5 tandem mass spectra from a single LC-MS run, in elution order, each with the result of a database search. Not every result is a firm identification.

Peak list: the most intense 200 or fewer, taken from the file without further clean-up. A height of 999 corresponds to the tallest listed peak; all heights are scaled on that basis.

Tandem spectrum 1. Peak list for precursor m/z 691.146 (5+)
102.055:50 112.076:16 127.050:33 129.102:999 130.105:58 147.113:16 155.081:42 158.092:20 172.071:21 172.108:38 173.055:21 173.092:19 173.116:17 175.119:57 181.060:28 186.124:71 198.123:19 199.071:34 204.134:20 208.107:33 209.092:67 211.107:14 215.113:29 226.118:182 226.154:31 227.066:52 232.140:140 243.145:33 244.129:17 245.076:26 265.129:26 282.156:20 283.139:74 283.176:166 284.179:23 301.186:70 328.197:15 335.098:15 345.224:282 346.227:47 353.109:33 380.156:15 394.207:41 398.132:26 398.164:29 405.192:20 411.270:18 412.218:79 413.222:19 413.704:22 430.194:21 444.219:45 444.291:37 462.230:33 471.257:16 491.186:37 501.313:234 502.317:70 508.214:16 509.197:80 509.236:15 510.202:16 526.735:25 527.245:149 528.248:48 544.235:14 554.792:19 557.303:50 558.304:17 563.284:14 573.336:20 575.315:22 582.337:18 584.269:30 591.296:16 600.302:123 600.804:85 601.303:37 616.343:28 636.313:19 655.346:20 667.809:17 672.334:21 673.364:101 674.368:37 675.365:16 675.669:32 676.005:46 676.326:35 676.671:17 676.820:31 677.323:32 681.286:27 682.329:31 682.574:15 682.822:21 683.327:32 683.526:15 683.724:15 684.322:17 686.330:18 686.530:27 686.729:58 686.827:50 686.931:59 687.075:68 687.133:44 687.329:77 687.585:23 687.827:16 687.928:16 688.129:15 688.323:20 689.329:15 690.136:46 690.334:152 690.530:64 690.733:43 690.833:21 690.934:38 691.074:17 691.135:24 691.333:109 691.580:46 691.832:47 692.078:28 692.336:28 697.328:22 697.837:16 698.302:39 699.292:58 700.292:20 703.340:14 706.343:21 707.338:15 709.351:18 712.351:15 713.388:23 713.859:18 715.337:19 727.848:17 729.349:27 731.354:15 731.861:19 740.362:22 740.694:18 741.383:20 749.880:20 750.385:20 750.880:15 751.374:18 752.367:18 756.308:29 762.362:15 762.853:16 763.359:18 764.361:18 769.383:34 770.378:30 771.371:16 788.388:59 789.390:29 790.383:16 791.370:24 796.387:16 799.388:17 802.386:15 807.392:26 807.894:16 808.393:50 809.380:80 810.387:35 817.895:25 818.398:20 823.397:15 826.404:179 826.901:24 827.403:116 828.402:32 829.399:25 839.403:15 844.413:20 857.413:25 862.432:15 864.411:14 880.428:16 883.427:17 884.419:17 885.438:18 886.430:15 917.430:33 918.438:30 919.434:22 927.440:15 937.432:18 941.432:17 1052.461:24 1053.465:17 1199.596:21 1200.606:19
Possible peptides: unassigned

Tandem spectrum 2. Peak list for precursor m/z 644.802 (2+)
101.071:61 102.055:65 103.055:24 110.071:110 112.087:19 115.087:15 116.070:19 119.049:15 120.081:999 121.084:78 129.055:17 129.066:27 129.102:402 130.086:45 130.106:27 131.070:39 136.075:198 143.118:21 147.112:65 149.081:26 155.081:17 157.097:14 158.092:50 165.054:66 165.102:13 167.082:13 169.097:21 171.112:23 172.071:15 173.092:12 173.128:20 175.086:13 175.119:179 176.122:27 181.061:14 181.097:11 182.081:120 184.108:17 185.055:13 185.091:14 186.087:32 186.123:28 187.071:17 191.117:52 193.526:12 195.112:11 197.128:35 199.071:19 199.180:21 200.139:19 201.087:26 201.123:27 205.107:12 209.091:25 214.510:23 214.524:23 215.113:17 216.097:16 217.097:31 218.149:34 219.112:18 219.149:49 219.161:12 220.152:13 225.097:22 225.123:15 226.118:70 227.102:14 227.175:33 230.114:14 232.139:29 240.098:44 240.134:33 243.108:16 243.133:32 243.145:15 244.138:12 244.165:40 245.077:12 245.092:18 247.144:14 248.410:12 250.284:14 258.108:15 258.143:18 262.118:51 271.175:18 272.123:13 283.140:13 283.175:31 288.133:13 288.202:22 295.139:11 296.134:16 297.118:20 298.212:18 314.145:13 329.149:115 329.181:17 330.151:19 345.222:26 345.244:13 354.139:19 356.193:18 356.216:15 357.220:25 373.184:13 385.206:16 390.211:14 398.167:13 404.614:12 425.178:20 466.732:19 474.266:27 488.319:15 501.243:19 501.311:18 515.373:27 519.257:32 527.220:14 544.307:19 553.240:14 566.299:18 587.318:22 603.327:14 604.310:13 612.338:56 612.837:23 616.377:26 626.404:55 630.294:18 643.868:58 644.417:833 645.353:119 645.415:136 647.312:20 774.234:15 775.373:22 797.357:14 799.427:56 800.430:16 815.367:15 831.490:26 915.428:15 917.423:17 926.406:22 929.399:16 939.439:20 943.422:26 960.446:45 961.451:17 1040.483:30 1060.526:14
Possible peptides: {"FNKEQQNAFY": "good"}
Cleavages seen: 7 of 9
Termini: one end was not made by the enzyme
Identified fragments:
  101.071 immonium Q
  102.055 immonium E
  120.081 immonium F
  121.084 immonium F 13C
  136.075 immonium Y
  182.081 y1
  245.092 b2-NH3
  262.118 b2
  314.145 int QNA
  329.149 y2
  330.151 y2 13C
  373.184 b3-NH3
  390.211 b3
  501.243 b4-H2O
  519.257 b4
  630.294 b5-NH3
  647.312 b5
  775.373 b6
  943.422 b8-NH3
  960.446 b8
  961.451 b8 13C

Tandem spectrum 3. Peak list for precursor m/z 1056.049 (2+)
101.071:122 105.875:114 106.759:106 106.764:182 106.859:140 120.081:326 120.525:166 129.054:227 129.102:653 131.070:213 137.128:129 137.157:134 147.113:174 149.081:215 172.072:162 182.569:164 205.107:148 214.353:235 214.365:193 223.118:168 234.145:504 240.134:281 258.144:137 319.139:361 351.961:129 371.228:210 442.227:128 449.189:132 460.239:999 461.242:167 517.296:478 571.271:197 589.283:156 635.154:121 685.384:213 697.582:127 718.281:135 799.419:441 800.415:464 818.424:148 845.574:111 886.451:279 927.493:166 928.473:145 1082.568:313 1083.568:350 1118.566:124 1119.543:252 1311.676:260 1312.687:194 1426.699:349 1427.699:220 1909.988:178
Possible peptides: {"EKLSQVN[+0.9840]GATPVSPIEPESK": "firm"}
Cleavages seen: 12 of 19
Identified fragments:
  101.071 immonium Q
  129.102 y1-H2O
  147.113 y1
  234.145 y2
  240.134 b2-H2O
  258.144 b2
  371.228 b3
  442.227 y4-H2O
  460.239 y4
  461.242 y4 13C
  571.271 y5-H2O
  589.283 y5
  685.384 b6
  799.419 y7
  800.415 b7
  886.451 y8
  928.473 b9
  1082.568 y10
  1083.568 y10 13C
  1311.676 y13
  1312.687 y13 13C
  1426.699 y14
  1427.699 y14 13C

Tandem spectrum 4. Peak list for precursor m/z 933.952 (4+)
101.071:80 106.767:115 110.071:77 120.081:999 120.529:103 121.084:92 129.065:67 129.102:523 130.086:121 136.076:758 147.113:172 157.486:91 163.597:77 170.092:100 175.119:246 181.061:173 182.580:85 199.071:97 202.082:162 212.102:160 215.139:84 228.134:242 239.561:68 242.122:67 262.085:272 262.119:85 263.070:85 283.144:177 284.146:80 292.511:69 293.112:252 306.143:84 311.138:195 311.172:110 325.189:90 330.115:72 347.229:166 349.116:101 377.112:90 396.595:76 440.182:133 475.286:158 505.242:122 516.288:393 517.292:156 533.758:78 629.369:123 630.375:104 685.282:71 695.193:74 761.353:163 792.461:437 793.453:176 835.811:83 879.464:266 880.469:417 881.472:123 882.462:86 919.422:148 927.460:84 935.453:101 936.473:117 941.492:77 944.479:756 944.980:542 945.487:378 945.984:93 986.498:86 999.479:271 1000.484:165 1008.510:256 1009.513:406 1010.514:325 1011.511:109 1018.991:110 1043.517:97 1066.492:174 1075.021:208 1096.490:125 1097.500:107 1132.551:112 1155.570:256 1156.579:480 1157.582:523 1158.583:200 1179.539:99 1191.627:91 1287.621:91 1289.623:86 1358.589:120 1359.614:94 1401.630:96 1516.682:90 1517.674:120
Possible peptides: {"FNKDQQSAFYEILNM[+15.9949]PNLNEEQRN[+0.9840]GFIQSLK": "fair"}
Identified fragments:
  101.071 immonium Q
  120.081 immonium F
  121.084 immonium F 13C
  129.102 y1-H2O
  130.086 y1-NH3
  136.076 immonium Y
  147.113 y1
  262.119 b2
  306.143 int SAF
  325.189 int PNL
  347.229 y3
  440.182 int FYE
  475.286 y4
  505.242 b4
  533.758 b9(2+)
  761.353 b6
  792.461 y7
  919.422 b8
  944.479 y16(2+)
  944.980 y16(2+) 13C
  945.487 y16(2+) 13C2
  945.984 y16(2+) 13C3
  1066.492 b9
  1075.021 y18(2+)
  1358.589 b11

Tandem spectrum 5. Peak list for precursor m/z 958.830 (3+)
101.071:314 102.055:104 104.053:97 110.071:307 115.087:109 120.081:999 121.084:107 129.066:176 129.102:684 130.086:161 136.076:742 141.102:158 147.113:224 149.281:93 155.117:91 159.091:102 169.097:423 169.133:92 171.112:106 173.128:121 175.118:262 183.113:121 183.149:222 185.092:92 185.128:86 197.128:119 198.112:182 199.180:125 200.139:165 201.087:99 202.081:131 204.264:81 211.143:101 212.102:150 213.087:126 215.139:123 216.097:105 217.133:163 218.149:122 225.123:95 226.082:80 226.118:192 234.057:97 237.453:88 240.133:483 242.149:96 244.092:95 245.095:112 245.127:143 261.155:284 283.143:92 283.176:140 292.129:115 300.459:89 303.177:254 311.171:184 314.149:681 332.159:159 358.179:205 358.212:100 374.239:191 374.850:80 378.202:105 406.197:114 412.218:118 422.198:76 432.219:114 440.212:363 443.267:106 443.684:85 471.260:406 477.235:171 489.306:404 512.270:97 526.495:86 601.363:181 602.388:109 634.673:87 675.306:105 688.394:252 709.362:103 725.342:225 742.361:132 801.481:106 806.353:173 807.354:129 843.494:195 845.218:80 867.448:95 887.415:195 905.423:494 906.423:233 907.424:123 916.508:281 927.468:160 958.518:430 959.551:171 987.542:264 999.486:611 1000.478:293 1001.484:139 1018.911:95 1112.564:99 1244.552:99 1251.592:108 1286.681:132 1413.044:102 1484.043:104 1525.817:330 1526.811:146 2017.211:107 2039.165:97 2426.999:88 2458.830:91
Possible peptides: {"K[+114.0317]YAVDDVPFSIPAAAEVADLSNIINK": "good"}
Cleavages seen: 14 of 25
Identified fragments:
  102.055 immonium E
  120.081 immonium F
  121.084 immonium F 13C
  129.102 y1-H2O
  130.086 y1-NH3
  136.076 immonium Y
  147.113 y1
  215.139 a1
  240.133 int PAA
  261.155 y2
  311.171 int PAAA
  314.149 int PFS-H2O
  332.159 int PFS
  374.239 y3
  378.202 a2
  406.197 b2
  440.212 int PAAAE
  477.235 b3
  601.363 y5
  688.394 y6
  801.481 y7
  806.353 b6
  807.354 b6 13C
  887.415 b7-H2O
  905.423 b7
  906.423 b7 13C
  907.424 b7 13C2
  916.508 y8
  987.542 y9
  1286.681 y12
  1525.817 y15
  1526.811 y15 13C

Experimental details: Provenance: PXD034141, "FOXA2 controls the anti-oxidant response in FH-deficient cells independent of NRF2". Organism(s): Mus musculus. The study examines how loss of fumarate hydratase (Fh1) and fumarate accumulation remodel chromatin and identifies FOXA2 as a regulator of anti-oxidant genes independent of NRF2. FOXA2 interactors were identified by RIME (rapid immunoprecipitation mass spectrometry of endogenous proteins) in Fh1 floxed control and Fh1-deficient mouse cells, with normal IgG pull-downs as controls, in triplicate. Recorded for this sample: strain: Fh1-/- clone 1 cell line; material: cells; genotype: Fh1 knockout; time: 48 hours culture; extract: RIME immunoprecipitation, on-bead tryptic digest. The peptides result from digestion with trypsin. Setup: Q Exactive HF, HCD.